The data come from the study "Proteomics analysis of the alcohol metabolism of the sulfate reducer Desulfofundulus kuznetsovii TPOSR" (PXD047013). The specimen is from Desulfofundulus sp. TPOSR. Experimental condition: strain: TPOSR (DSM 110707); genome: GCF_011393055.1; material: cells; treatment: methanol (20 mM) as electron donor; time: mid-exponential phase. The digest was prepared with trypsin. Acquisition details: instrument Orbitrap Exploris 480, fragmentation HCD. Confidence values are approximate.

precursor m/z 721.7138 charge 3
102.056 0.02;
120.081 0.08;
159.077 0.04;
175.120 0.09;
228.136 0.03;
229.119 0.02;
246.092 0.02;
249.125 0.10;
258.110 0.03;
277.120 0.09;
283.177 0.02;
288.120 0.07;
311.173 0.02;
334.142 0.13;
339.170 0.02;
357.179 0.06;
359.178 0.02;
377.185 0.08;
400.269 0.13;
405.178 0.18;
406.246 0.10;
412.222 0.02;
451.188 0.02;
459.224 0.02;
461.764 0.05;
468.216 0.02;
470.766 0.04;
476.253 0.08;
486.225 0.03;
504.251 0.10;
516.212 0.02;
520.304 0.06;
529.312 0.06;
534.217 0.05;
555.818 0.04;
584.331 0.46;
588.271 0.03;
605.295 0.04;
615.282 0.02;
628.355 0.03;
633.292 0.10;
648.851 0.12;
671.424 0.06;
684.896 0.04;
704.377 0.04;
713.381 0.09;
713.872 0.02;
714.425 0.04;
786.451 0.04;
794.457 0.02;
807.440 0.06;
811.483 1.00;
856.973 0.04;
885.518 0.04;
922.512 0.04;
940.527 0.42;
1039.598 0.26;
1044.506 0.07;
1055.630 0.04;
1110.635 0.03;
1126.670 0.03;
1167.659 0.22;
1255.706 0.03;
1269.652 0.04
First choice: TGEYVNMIEAGIVDPAKVTR
Probability: 90%
Modified residues: none
Mass error: +7.1 ppm
Matched intensity: 12%
Bond coverage: 12 of 19
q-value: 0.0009
Measured neutral mass: 2162.120 Da
Specificity: one end was not made by the enzyme
Marked peaks:
* 102.056 = Imm-E
* 159.077 = b2
* 175.120 = y1
* 288.120 = b3
* 451.188 = b4
* 628.355 = y12(2+)
* 671.424 = y6
* 684.896 = y13(2+)
* 786.451 = y7
* 807.440 = y15(2+)
* 856.973 = y16(2+)
* 885.518 = y8
* 1055.630 = y10
* 1126.670 = y11
* 1255.706 = y12